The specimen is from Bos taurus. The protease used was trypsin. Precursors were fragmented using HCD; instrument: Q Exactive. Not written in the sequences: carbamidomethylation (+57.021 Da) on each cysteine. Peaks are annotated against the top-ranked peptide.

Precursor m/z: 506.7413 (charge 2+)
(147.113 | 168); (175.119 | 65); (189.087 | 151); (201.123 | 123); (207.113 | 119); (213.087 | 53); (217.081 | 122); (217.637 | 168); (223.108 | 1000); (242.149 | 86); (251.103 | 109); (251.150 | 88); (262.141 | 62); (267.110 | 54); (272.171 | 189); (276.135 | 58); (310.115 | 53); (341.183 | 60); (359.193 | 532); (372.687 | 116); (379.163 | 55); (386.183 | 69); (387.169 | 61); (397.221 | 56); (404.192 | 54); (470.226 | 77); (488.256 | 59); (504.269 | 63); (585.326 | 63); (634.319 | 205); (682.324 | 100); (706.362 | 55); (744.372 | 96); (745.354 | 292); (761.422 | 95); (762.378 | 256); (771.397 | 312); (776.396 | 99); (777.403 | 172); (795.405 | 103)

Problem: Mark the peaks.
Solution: 147.113 -> y1 +K; 262.141 -> y2 +D; 359.193 -> y3 +P; 634.319 -> y5 +FQ; 762.378 -> y6 +Q; 251.103 -> b2 +SY; 379.163 -> b3 +Q; 341.183 -> y3-H2O; 470.226 -> y4-NH3; 744.372 -> y6-H2O; 745.354 -> y6-NH3; 372.687 -> y6-H2O++; 223.108 -> a2; 213.087 -> int(PD); 276.135 -> int(QF); 404.192 -> int(QFQ)

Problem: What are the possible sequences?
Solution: SYQFQPDK
ID confidence: high
Other contenders: nothing close